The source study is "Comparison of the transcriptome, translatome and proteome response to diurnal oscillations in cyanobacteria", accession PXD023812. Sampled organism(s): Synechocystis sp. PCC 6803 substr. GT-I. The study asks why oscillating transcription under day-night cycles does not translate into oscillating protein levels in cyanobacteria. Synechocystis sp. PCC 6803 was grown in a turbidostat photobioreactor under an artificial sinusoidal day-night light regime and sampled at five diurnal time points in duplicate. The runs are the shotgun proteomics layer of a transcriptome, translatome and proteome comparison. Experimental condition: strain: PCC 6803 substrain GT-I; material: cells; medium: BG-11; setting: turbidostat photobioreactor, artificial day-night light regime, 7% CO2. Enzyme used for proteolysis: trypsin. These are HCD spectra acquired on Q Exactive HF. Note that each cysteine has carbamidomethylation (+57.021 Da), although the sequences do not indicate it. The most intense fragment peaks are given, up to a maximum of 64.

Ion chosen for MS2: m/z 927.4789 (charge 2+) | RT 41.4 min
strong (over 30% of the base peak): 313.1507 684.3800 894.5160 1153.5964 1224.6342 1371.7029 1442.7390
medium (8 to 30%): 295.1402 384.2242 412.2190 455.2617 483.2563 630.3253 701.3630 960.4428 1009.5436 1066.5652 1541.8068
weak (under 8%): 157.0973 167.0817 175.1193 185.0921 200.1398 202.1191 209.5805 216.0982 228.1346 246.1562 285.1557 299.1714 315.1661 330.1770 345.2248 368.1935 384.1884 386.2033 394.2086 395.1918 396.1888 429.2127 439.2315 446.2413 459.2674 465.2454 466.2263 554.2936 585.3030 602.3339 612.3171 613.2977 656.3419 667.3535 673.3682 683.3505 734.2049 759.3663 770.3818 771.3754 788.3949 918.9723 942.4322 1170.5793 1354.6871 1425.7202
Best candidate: SPQWMSKVGLEWLHR
Reliability: highly likely, 90%
Other contenders: none found
Chemical formula: C85H128N24O21S; Intensity explained: 15%; Bond coverage: 3 of 14; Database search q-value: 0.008; Protein match: Slr5055 protein (slr5055, Q6ZES5); Order not fixed by the main ion series: S1-P2, W4-H14
Marked peaks: a2 at 157.0973, b2-H2O at 167.0817, y1 at 175.1193, b2 at 185.0921, a3 at 285.1557, b3-H2O at 295.1402, b3 at 313.1507, p-NH3++ at 918.9723, y12 at 1541.8068